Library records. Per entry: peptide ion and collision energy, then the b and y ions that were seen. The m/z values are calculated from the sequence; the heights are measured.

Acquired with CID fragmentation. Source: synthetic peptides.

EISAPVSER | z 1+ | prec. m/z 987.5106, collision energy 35
304.1616 | 2 (y2)
391.1936 | 4 (y3)
498.2558 | 2 (b5)
587.3148 | 22 (y5)
597.3243 | 2 (b6)
658.3519 | 19 (y6)
745.3839 | 11 (y7)
813.3989 | 2 (b8)
858.4680 | 100 (y8)

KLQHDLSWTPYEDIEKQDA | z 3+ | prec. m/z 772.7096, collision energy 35
242.1863 | 2 (b2)
333.1405 | 3 (y3)
352.1847 | 1 (y6++)
368.2110 | 2 (b6++)
370.2449 | 3 (b3)
409.6982 | 2 (y7++)
411.7271 | 3 (b7++)
461.2354 | 10 (y4)
474.2195 | 4 (y8++)
504.7667 | 26 (b8++)
507.3038 | 3 (b4)
555.2905 | 100 (b9++)
590.2780 | 15 (y5)
603.8170 | 5 (b10++)
604.2775 | 93 (y10++)
622.3307 | 8 (b5)
654.8013 | 15 (y11++)
685.3486 | 18 (b11++)
703.3621 | 10 (y6)
735.4148 | 17 (b6)
747.8410 | 5 (y12++)
749.8699 | 29 (b12++)
791.3570 | 2 (y13++)
807.3834 | 7 (b13++)
818.3890 | 18 (y7)
822.4468 | 8 (b7)
847.8990 | 2 (y14++)
863.9254 | 22 (b14++)
905.4125 | 2 (y15++)
928.4467 | 33 (b15++)
947.4316 | 15 (y8)
973.9420 | 6 (y16++)
992.4942 | 36 (b16++)
1008.5261 | 17 (b8)
1037.9713 | 7 (y17++)
1056.5234 | 40 (b17++)
1094.5133 | 9 (y18++)
1109.5739 | 51 (b9)
1110.4950 | 33 (y9)
1114.0370 | 6 (b18++)
1207.5477 | 55 (y10)
1308.5955 | 6 (y11)
1494.6747 | 1 (y12)

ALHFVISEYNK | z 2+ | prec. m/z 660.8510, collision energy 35
261.1557 | 3 (y2)
322.1874 | 20 (b3)
384.7238 | 1 (b7++)
424.2191 | 7 (y3)
426.7267 | 1 (y7++)
469.2558 | 14 (b4)
553.2617 | 6 (y4)
568.3242 | 100 (b5)
625.3324 | 5 (y10++)
640.2937 | 21 (y5)
681.4083 | 14 (b6)
753.3777 | 30 (y6)
768.4403 | 4 (b7)
852.4462 | 37 (y7)
897.4828 | 4 (b8)
999.5146 | 46 (y8)
1060.5463 | 5 (b9)
1136.5735 | 4 (y9)
1174.5891 | 4 (b10)

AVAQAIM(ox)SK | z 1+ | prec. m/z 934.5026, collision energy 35
370.2085 | 11 (b4)
381.1802 | 88 (y3)
441.2456 | 53 (b5)
494.2643 | 54 (y4)
554.3297 | 90 (b6)
565.3014 | 57 (y5)
693.3600 | 32 (y6)
701.3651 | 41 (b7)
764.3971 | 100 (y7)
788.3971 | 27 (b8)
863.4655 | 2 (y8)

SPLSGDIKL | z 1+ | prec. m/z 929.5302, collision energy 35
298.1761 | 13 (b3)
373.2809 | 21 (y3)
385.2082 | 4 (b4)
442.2296 | 10 (b5)
488.3079 | 1 (y4)
545.3293 | 6 (y5)
557.2566 | 78 (b6)
632.3614 | 39 (y6)
670.3406 | 100 (b7)
745.4454 | 25 (y7)
798.4356 | 77 (b8)
842.4982 | 6 (y8)

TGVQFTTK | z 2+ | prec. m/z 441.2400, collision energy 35
147.1128 | 2 (y1)
159.0764 | 16 (b2)
248.1605 | 7 (y2)
258.1448 | 24 (b3)
312.6712 | 1 (y5++)
349.2082 | 10 (y3)
362.2054 | 29 (y6++)
386.2034 | 11 (b4)
390.7162 | 3 (y7++)
496.2766 | 38 (y4)
533.2719 | 4 (b5)
624.3351 | 100 (y5)
634.3195 | 4 (b6)
723.4036 | 41 (y6)
735.3672 | 2 (b7)
780.4250 | 16 (y7)

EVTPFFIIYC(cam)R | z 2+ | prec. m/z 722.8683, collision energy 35
229.1183 | 3 (b2)
330.1660 | 13 (b3)
335.1496 | 11 (y2)
498.2129 | 63 (y3)
558.2889 | 99 (y8++)
574.2871 | 4 (b5)
608.8128 | 78 (y9++)
611.2970 | 92 (y4)
834.4396 | 16 (b7)
871.4495 | 29 (y6)
947.5237 | 16 (b8)
1018.5179 | 5 (y7)
1110.5870 | 5 (b9)
1115.5707 | 100 (y8)
1216.6183 | 26 (y9)
1270.6177 | 3 (b10)

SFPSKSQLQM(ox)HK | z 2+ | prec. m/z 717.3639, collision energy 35
431.2071 | 3 (y3)
508.2713 | 2 (y8++)
547.2875 | 2 (b5)
559.2657 | 6 (y4)
600.3137 | 100 (y10++)
634.3195 | 3 (b6)
644.3112 | 8 (b11++)
672.3497 | 7 (y5)
673.8479 | 5 (y11++)
762.3781 | 2 (b7)
800.4083 | 3 (y6)
875.4622 | 2 (b8)
887.4404 | 15 (y7)
1003.5208 | 2 (b9)
1015.5353 | 1 (y8)
1102.5674 | 3 (y9)
1150.5562 | 2 (b10)
1199.6201 | 4 (y10)
1287.6150 | 2 (b11)